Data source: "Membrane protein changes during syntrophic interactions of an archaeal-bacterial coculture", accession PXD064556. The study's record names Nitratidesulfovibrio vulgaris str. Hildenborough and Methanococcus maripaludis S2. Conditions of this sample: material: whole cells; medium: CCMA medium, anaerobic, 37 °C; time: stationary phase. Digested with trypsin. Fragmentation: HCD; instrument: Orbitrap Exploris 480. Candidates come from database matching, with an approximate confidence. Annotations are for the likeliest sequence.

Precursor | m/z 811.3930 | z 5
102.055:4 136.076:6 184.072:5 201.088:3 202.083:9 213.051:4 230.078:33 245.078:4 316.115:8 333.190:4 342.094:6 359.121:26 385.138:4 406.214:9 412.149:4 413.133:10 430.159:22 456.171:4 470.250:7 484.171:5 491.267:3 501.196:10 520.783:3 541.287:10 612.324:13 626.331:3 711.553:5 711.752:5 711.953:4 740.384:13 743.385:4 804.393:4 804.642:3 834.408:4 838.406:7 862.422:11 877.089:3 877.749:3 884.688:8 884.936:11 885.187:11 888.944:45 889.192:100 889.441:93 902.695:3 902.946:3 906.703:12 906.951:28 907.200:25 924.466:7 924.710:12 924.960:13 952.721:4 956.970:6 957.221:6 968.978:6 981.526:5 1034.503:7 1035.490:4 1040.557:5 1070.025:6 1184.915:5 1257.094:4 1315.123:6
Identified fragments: imm. E (102.055); imm. Y (136.076); a2 (202.083); b2-NH3 (213.051); b2 (230.078); internal DEA (316.115); y3 (333.190); b3-NH3 (342.094); b3 (359.121); y8^2+ (406.214); b4-H2O (412.149); b4-NH3 (413.133); b4 (430.159); y4 (470.250); b5-NH3 (484.171); y10^2+ (491.267); b5 (501.196); y5 (541.287); y6 (612.324); y7 (740.384); y24^3+ (838.406); y17^2+ (862.422); y18-H2O^2+ (902.946); y19^2+ (968.978); y10 (981.526); y20^2+ (1034.503); y21^2+ (1070.025); y33^3+ (1184.915); y24^2+ (1257.094)
Call: NDEAAPLELRGPNYPNYAMNVGHQGEYAGIAQAAHSAR (0.90)
Chemical formula: C174H262N54O57S; Mass error: +7.5 ppm; Backbone bonds with an ion: 16 of 37; Protein match: Methyl-coenzyme M reductase subunit alpha (mcrA, Q6LWZ5); Measured neutral mass: 4051.929 Da